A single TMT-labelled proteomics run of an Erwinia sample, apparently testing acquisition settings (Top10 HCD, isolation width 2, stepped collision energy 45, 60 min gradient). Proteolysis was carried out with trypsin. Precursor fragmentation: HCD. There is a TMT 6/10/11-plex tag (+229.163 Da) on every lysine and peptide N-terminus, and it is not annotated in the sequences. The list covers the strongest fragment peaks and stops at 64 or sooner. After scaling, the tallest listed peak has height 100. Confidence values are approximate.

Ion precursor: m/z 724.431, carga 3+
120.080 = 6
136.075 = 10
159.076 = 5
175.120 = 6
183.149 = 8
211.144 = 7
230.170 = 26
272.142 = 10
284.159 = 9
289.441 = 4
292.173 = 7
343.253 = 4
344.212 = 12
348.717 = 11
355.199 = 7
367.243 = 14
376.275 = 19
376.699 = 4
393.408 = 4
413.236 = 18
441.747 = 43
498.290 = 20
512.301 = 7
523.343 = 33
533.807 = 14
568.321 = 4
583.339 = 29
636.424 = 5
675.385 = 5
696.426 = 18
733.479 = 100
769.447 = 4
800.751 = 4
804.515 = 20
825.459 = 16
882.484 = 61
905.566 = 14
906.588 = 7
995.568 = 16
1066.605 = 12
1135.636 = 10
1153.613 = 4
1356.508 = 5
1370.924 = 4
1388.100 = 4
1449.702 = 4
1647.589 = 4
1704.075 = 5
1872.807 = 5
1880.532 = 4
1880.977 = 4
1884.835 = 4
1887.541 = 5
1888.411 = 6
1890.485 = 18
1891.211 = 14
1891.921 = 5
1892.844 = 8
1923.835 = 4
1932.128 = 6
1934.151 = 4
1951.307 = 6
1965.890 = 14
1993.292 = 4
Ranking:
- NPAALEGLASLTAPLFK, 0.90
Molecular formula: C95[13C]8H169N21[15N]2O27; Monoisotopic mass: 2170.2767 Da; Matched intensity: 59%; Cleavages seen: 14 of 16; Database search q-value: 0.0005
Annotated peaks:
733.479: y4
882.484: b7
523.343: y2
583.339: b4
230.170: tag ion
804.515: y5
376.275: y1
413.236: int LEGL
696.426: b5
825.459: b6
995.568: b8
905.566: y6
367.243: y4^2
344.212: b1
1066.605: b9
1135.636: b10-18
183.149: int PL-28
211.144: int PL
512.301: b3
120.080: F immonium
636.424: y3
159.076: int AS